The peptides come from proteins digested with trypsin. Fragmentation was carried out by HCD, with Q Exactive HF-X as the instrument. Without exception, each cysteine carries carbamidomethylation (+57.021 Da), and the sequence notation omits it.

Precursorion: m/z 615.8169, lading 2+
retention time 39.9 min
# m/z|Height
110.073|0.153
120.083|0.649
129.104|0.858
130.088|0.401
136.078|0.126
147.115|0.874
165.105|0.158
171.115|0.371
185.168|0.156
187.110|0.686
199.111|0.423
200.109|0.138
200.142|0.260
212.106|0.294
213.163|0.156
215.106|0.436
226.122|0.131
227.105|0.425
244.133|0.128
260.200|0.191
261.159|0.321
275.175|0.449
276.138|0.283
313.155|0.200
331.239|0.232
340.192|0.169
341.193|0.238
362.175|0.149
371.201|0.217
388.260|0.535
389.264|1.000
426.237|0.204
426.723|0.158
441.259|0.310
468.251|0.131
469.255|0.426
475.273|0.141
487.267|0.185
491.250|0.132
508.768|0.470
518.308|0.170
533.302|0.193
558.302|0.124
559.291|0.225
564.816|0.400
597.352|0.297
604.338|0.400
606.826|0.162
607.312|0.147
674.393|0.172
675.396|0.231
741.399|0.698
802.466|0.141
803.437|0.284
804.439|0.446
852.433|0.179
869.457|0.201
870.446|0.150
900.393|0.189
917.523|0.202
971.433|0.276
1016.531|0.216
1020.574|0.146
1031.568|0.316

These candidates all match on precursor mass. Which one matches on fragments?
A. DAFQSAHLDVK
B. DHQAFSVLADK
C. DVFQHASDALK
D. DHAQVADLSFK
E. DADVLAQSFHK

Which one? C, DVFQHASDALK. b and y ion matches: 2 for A, 2 for B, 15 for C, 2 for D and 2 for E.

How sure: secure
Matched peaks: y1 at 147.115; y2 at 260.200; y3 at 331.239; y5 at 533.302; y6 at 604.338; y7 at 741.399; y7^2 at 371.201; y8 at 869.457; y9 at 1016.531; y9^2 at 508.768; y10^2 at 558.302; b2 at 215.106; b3 at 362.175; b8 at 900.393; b9 at 971.433; y1-18 at 129.104; y1-17 at 130.088; y8-17 at 852.433; y8-17^2 at 426.723; a2 at 187.110; Imm-H at 110.073; Imm-F at 120.083